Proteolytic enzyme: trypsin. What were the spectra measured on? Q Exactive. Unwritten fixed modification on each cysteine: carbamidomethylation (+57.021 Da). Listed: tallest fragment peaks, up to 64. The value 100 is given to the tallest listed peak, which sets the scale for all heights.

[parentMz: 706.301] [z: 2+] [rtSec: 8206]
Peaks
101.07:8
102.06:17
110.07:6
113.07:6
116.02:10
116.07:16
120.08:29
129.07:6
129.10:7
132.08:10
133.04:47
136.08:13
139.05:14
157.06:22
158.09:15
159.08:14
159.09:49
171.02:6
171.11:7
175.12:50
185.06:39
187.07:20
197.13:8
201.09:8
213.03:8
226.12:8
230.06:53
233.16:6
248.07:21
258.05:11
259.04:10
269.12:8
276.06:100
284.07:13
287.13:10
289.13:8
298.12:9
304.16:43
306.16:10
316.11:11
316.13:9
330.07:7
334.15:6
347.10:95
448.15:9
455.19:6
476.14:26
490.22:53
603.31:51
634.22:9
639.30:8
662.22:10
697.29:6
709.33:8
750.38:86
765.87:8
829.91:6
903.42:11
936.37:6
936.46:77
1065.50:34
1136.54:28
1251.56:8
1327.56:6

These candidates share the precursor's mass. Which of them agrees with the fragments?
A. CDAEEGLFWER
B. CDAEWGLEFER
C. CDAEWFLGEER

Choose C, CDAEWFLGEER. Count the b and y ions that match: 10 for A, 11 for B and 13 for C.

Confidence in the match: high
Ion assignments:
175.12 y1
304.16 y2
490.22 y4
603.31 y5
750.38 y6
936.46 y7
1065.50 y8
1136.54 y9
1251.56 y10
276.06 b2
347.10 b3
476.14 b4
662.22 b5
158.09 y1-17
287.13 y2-17
258.05 b2-18
133.04 a1
248.07 a2
448.15 a4
634.22 a5
697.29 p-18(2+)
159.08 internal DA-28
171.11 internal LG
187.07 internal DA
201.09 internal AE
298.12 internal EW-18
306.16 internal WF-28
316.11 internal DAE
316.13 internal EW
334.15 internal WF
102.06 Imm-E
120.08 Imm-F
159.09 Imm-W